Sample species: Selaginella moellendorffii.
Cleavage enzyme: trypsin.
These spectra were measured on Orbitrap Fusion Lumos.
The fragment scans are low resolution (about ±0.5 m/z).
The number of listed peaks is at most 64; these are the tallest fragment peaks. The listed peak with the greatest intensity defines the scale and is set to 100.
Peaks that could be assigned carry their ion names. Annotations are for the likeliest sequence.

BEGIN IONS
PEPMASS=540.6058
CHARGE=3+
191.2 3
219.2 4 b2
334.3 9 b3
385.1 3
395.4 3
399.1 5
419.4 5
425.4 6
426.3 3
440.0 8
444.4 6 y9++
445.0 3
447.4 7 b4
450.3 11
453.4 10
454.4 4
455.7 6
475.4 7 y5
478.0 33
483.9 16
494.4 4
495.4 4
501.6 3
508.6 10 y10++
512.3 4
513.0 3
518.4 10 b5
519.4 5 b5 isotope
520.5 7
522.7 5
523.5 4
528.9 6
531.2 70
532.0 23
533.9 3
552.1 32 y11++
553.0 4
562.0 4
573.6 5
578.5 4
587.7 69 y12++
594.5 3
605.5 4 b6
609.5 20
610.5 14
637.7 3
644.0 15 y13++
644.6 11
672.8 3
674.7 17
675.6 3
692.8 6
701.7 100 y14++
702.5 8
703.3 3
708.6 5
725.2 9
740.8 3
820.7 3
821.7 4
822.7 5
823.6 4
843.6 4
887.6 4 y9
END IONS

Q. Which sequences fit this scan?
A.
1. AFDLASKPEGEGAATR (firm, 99%)

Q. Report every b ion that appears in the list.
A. b2, b3, b4, b5 and b6.

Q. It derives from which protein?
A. NAD(P)-binding domain-containing protein (SELMODRAFT_184267, D8T090), residues 263 to 278.